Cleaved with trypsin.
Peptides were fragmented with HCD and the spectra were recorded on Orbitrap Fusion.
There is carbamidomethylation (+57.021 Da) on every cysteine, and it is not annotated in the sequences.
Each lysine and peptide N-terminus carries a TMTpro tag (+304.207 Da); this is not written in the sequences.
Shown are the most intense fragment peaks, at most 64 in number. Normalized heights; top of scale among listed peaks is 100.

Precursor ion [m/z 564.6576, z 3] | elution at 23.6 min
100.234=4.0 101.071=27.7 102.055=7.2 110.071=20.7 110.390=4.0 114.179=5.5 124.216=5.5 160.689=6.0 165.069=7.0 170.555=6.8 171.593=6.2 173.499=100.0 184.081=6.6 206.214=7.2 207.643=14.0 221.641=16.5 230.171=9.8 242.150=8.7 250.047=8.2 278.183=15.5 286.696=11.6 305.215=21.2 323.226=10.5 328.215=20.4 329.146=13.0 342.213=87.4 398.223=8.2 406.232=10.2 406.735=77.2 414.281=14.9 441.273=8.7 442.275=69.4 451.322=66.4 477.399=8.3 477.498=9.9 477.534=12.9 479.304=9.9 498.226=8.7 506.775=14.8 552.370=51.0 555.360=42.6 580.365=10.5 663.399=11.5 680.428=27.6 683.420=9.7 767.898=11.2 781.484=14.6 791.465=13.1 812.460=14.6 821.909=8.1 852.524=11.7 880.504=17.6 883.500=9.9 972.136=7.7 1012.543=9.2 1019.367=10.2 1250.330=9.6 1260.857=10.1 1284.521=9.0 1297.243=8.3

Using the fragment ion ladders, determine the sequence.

Precursor m/z 564.6576 at 3+ works out to 1690.951 Da neutral mass.

y ladder as read from the C-terminus, with water plus a proton (19.018) as the base:
y1 451.322: +432.304 = K(+304.21)
y2 552.370: +101.048 = T
y3 680.428: +128.058 = Q
y5 880.504: +200.076 = a gap (could be A + E, in either order)
Taking the last y ion from MH+ leaves 811.45 = residues not identified by this step

b series, N-terminal residue first, counted from a proton (1.007):
b1 442.275: +441.268 = H with the terminal +304.21
b2 555.360: +113.085 = L/I
b3 683.420: +128.060 = Q
b4 812.460: +129.040 = E
b5 883.500: +71.040 = A
b6 1012.543: +129.043 = E
From the final b ion to the full peptide (MH+, water subtracted): 661.40 = residues not identified by this step

The matched peptide is HLQEAEQTK, calculated mass 1690.950 Da. Caveat: nothing in these steps tells L from I.

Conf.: near certain, 99%
Peak assignments: y1 (451.322), y2 (552.370), y3 (680.428), y5 (880.504), b1 (442.275), b1++ (221.641), b2 (555.360), b2++ (278.183), b3 (683.420), b3++ (342.213), b4 (812.460), b4++ (406.735), b5 (883.500), b6 (1012.543), b6++ (506.775), y3-NH3 (663.399), y4-H2O (791.465), b4-NH3++ (398.223), a1 (414.281), internal LQ (242.150), internal QEA (329.146), immonium Q (101.071), immonium E (102.055), immonium H (110.071), cleaved tag (305.215)